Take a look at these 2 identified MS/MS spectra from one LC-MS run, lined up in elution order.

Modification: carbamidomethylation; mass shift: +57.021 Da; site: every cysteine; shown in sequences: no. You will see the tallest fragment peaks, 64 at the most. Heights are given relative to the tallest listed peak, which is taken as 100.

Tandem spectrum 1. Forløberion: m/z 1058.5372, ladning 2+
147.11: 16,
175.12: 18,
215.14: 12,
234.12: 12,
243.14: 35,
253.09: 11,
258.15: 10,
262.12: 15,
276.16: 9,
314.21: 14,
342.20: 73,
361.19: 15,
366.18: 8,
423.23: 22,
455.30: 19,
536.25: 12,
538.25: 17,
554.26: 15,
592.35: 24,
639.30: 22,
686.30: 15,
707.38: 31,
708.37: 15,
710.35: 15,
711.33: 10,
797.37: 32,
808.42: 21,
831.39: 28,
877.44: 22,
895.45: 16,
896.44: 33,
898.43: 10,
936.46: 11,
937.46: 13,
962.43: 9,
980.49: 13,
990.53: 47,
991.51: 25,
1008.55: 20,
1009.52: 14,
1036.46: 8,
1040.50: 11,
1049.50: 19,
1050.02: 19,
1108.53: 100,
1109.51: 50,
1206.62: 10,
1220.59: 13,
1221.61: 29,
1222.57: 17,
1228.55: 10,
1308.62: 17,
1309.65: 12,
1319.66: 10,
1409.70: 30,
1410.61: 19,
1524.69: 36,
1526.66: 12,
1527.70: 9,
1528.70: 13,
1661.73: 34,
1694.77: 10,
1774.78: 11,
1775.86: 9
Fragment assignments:
y1: 147.11
y2: 276.16
y3: 423.23
y4: 538.25
y5: 639.30
y6: 710.35
y7: 797.37
y8: 896.44
y10: 1108.53
y11: 1221.61
y12: 1308.62
y13: 1409.70
y14: 1524.69
y15^2+: 831.39
y17^2+: 937.46
b2: 243.14
b3: 342.20
b4: 455.30
b5: 592.35
b6: 707.38
b7: 808.42
b8: 895.45
b9: 1008.55
y2-H2O: 258.15
b8-H2O: 877.44
b9-H2O: 990.53
a2: 215.14
a3: 314.21
p-NH3^2+: 1050.02
internal-HD: 253.09
Matches:
#1 [+27.9949]-TIVLHDTSLPDVSATDFEK [90%]
Mass error: +10.7 ppm | Source protein: Ketohexokinase (KHK, P50053)

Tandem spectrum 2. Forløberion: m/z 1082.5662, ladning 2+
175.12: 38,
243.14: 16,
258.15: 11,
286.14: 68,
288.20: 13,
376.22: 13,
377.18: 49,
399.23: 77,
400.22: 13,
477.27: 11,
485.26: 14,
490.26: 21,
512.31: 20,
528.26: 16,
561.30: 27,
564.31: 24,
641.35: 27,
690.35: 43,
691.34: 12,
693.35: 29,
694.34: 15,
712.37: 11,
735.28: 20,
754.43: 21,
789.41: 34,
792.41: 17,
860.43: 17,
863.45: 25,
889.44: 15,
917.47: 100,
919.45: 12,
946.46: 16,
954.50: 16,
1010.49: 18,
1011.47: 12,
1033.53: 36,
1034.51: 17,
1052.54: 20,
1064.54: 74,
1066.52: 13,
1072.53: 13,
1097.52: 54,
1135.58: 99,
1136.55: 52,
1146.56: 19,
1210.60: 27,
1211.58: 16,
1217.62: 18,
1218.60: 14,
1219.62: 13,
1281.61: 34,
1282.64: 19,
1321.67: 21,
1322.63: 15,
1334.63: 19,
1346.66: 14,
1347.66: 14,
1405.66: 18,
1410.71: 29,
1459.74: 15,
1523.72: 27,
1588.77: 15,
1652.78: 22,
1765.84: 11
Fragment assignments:
y4: 376.22
y5: 477.27
y6: 564.31
y7: 693.35
y8: 792.41
y9: 863.45
y10: 1010.49
y11: 1097.52
y12: 1210.60
y13: 1281.61
y16: 1652.78
b2: 286.14
b3: 399.23
b4: 512.31
b5: 641.35
b6: 754.43
b8: 954.50
a2: 258.15
internal-ELLE: 485.26
Matches:
#1 K[+27.9949]ELLELEALSM[+15.9949]AVESTGTAK [90%]
Mass error: +9.1 ppm | Source protein: Major vault protein (MVP, Q14764)

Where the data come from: Sample species: Homo sapiens. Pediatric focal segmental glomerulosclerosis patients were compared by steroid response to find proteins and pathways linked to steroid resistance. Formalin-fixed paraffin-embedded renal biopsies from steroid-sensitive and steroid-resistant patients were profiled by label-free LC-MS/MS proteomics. Sample details: material: kidney biopsy, formalin-fixed paraffin-embedded; clinical group: focal segmental glomerulosclerosis (children). Protease for the digest: trypsin. Setup: Q Exactive HF, HCD.